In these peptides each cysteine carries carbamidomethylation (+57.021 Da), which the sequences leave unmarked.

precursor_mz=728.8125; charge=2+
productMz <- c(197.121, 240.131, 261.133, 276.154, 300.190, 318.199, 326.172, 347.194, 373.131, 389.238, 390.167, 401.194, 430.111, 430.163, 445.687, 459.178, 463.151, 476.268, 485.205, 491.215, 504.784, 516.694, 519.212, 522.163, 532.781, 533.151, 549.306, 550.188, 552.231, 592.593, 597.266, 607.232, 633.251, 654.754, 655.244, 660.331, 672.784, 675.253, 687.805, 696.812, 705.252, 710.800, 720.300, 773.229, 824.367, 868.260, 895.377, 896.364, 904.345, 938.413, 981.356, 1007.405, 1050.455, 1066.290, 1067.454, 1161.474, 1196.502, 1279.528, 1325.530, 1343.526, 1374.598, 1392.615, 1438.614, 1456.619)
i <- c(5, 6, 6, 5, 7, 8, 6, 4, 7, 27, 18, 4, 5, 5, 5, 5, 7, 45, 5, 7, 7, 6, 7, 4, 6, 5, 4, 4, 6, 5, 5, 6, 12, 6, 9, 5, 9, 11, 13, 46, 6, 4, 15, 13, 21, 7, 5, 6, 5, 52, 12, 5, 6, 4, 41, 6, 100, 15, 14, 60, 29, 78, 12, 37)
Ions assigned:
389.238	y3
476.268	y4
824.367	y7
633.251	b6
981.356	b9
1196.502	b11
696.812	prec-CH4SO^2
720.300	prec-NH3^2
1456.619	prec
Peptide candidates: {"ESIDMGM(+15.99)NSSKIE": "85%", "another sequence or form": "15%"}
Modified residues: oxidation on M7; Monoisotopic mass: 1455.6221 Da; Error: -8.0 ppm; Explained intensity: 34%; Organism: Bos taurus; Neutral mass: 1455.610 Da; Order taken from the database: E1-G6, M7-S9, I12-E13

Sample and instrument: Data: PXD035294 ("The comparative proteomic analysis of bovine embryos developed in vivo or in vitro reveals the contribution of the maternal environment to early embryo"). organism=Bos taurus. Sample details: material: pool of 4 embryos; time: 8-12 cell stage. The enzyme used for digestion was trypsin. What were the spectra measured on? timsTOF.